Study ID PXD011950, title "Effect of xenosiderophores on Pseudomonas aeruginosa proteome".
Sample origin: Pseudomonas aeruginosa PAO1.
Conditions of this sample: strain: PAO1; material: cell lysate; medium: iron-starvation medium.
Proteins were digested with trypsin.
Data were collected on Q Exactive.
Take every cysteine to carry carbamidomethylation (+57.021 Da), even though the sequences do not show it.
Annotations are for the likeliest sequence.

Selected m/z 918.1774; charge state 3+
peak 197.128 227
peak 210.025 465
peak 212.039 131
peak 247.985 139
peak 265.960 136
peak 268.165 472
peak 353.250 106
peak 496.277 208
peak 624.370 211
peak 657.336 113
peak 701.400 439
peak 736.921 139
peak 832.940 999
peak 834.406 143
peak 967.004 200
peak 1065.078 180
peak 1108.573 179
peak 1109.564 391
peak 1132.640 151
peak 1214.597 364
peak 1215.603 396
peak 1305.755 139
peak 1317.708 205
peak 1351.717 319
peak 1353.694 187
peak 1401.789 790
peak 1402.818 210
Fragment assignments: y14 at 1401.789, y14^2+ at 701.400, y15^2+ at 736.921, y19^2+ at 967.004, y21^2+ at 1065.078, b2 at 197.128, b3 at 268.165, b5 at 496.277, b6 at 624.370, b13 at 1351.717
Potential peptides:
1) PVAIDKPVPDFTAPATSGKEVTLSALK: good
Formula: C125H206N30O39
Theoretical neutral mass: 2751.5058 Da
Error: +1.6 ppm
Intensity explained: 42%
Bonds covered: 7 of 26
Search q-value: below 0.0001
From protein: thioredoxin-dependent peroxiredoxin (bcp, Q9I4W5)
Residues: 2-28
Taxon: Pseudomonas aeruginosa